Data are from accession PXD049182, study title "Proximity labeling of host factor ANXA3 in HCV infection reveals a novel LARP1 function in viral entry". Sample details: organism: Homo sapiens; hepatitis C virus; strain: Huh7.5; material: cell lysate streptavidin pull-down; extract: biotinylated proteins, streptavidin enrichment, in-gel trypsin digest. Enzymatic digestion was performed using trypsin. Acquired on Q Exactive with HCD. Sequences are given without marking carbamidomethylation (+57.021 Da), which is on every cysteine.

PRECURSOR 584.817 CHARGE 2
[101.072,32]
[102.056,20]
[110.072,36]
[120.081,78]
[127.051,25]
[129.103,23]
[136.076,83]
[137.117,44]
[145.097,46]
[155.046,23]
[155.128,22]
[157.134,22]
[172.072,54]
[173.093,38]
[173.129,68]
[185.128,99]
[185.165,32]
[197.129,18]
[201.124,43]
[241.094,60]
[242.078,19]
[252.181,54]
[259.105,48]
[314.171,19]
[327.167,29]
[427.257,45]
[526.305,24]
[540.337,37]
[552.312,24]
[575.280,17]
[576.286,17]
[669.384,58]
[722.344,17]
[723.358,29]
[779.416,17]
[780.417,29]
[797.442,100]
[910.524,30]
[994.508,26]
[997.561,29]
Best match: GNSLQEILER[Label:13C(6)15N(4)]
Estimated confidence: 0.99
Close rivals: n/a
Elemental formula: C42[13C]6H83N11[15N]4O18
Neutral mass: 1167.619 Da
Peak annotations:
  101.072 imm. Q
  102.056 imm. E
  155.046 b2-NH3
  172.072 b2
  173.129 internal SL-CO
  185.128 y1
  201.124 internal SL
  241.094 b3-H2O
  242.078 b3-NH3
  259.105 b3
  314.171 y2
  427.257 y3
  540.337 y4
  669.384 y5
  780.417 y6-NH3
  797.442 y6
  910.524 y7
  997.561 y8